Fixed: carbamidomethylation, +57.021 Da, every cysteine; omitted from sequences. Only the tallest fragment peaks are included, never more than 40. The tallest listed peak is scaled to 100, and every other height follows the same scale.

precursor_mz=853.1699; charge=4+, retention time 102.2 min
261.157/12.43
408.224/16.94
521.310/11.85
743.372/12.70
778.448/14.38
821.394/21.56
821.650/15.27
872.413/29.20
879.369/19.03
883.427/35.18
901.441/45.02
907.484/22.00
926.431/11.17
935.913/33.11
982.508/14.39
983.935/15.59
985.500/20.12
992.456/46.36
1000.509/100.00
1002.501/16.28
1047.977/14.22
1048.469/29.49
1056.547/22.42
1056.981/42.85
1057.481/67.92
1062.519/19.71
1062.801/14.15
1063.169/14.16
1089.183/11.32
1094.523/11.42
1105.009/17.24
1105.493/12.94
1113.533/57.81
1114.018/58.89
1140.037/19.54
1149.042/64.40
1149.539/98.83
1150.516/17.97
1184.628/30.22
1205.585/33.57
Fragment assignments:
* 1000.509 = b10
* 1149.539 = y20++ M+1
* 1057.481 = y18++ M+1
* 1149.042 = y20++
* 1113.533 = y19++
* 992.456 = y17++
* 901.441 = b9
* 1056.981 = y18++
* 883.427 = b9-H2O
* 1205.585 = y21++
* 935.913 = y16++
* 1184.628 = b12
* 1048.469 = y18-NH3++
* 907.484 = y8
* 1140.037 = y20-H2O++
* 879.369 = y15++
* 1105.009 = y19-NH3++
* 408.224 = y3
* 983.935 = y17-NH3++
* 982.508 = b10-H2O
* 778.448 = y7
* 1047.977 = y18-H2O++
* 743.372 = b7
* 261.157 = y2
* 521.310 = y4
Suggested sequence: KPPTFGDASVIALELLNSGYEFDEGSIIFNK, carrying a calcium ion in place of two protons (+37.947 Da) at an undetermined site (confidence 0.40)
Measured neutral mass: 3408.650 Da

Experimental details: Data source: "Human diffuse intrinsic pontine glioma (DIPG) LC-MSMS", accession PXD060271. In terms of species, the sample is from Homo sapiens. Digestion protease: trypsin. Measured on Q Exactive HF (HCD).